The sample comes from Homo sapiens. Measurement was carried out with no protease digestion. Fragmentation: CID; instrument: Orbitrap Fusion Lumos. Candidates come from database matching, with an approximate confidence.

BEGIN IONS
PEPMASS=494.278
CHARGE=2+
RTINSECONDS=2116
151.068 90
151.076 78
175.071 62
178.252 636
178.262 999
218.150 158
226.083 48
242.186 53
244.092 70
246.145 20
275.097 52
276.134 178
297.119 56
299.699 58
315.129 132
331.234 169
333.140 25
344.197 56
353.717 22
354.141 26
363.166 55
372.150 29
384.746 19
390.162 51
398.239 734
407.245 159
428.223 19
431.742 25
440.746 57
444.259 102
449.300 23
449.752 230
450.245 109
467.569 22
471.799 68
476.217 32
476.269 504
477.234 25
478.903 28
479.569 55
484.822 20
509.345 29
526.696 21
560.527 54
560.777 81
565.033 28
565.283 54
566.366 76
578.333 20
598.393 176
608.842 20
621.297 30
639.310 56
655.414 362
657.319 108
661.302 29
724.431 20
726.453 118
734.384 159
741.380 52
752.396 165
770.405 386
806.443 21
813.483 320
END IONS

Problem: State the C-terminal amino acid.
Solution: Alanine, symbol A.

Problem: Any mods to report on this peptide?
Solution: Nope.

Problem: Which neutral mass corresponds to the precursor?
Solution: Neutral mass = 2 × (m/z − 1.00728) = 986.541 Da.

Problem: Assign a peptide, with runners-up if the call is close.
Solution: SSSAGPGLLKA (almost certain, 99%)

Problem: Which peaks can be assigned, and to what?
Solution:
175.071	b2
218.150	y2
242.186	LK internal
244.092	b3-H2O
299.699	y6++
315.129	b4-H2O
331.234	y3
333.140	b4
372.150	b5-H2O
390.162	b5
398.239	y9-H2O++
407.245	y9++
440.746	b10-H2O++
449.752	b10++
509.345	PGLLK internal
598.393	y6
639.310	b8-H2O
655.414	y7
657.319	b8
726.453	y8
752.396	b9-H2O
770.405	b9
813.483	y9

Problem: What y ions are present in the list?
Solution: y2, y3, y6, y7, y8 and y9.

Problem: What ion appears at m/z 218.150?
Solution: That peak, m/z 218.150, is y2: the last 2 residues (KA), charge 1+.